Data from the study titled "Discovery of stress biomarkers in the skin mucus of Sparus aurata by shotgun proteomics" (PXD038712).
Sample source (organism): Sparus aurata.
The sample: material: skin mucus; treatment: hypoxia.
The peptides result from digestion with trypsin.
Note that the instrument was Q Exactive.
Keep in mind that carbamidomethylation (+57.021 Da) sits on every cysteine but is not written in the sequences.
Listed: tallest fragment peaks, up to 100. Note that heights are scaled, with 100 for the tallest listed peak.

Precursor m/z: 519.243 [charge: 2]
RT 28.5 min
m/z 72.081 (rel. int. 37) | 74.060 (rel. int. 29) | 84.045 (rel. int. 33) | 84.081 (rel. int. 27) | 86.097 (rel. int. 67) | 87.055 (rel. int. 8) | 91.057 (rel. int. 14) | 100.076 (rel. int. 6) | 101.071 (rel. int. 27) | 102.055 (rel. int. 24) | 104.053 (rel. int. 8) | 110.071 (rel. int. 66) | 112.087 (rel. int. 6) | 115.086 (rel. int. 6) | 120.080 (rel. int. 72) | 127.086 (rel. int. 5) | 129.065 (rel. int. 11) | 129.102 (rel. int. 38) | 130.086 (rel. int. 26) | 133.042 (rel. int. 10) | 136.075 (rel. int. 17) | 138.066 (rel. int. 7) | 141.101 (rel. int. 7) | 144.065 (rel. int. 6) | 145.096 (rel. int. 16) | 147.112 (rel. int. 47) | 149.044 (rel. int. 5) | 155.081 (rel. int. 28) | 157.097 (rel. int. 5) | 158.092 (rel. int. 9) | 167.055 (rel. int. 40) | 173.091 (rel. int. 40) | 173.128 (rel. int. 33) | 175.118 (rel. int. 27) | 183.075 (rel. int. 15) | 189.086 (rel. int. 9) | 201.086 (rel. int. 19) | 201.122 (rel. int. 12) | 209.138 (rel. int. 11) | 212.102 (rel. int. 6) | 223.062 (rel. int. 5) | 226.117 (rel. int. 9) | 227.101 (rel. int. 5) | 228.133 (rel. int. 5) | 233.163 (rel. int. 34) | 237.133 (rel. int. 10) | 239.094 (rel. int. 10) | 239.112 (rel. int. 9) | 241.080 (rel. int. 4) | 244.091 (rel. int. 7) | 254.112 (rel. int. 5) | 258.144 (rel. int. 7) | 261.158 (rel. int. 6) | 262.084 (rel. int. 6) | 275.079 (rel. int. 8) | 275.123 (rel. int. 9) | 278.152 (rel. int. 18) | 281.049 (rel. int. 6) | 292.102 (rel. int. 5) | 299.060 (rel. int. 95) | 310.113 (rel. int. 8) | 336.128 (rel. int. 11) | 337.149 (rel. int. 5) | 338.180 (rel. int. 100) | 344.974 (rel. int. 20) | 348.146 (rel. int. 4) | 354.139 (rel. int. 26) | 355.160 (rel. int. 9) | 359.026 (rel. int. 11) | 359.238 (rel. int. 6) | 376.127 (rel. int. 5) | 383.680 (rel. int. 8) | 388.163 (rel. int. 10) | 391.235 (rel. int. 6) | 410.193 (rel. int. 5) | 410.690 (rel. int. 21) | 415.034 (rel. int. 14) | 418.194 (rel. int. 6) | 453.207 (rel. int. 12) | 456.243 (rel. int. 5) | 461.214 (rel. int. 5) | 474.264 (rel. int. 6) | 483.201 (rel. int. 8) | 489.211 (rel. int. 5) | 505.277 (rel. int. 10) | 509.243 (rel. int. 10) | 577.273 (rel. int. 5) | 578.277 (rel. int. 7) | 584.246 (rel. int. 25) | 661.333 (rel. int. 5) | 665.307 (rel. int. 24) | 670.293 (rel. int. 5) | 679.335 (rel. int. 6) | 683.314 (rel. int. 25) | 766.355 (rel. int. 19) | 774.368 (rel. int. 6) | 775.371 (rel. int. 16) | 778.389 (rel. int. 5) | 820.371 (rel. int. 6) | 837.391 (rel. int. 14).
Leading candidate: EAATCNLMK (firm, 99%)
Modified residues: only the fixed ones
Molecular formula: C41H72N12O15S2
Monoisotopic mass: 1036.4682 Da
Intensity explained: 34%
Bond coverage: 7 of 8
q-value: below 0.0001
Stretches of unproven order: E1-A2
Peaks accounted for: 74.060 = immonium T, 84.045 = immonium E-H2O, 84.081 = immonium K-NH3, 86.097 = immonium L/I, 87.055 = immonium N, 102.055 = a1, 104.053 = immonium M, 129.102 = y1-H2O, 130.086 = y1-NH3, 133.042 = immonium C(cam), 147.112 = y1, 173.091 = a2, 183.075 = b2-H2O, 201.086 = b2, 254.112 = b3-H2O, 278.152 = y2, 355.160 = b4-H2O, 376.127 = internal TCN, 383.680 = y6²⁺, 388.163 = internal CNL, 391.235 = y3, 410.193 = y7-H2O²⁺, 410.690 = y7-NH3²⁺, 489.211 = internal TCNL, 505.277 = y4, 665.307 = y5, 766.355 = y6, 820.371 = y7-NH3, 837.391 = y7
Further peaks fit a co-eluting peptide: DTHVMDYR (2+, m/z 518.73): 175.118 = y1, 338.180 = y2, 354.139 = b3, 453.207 = b4, 584.246 = b5, 683.314 = y5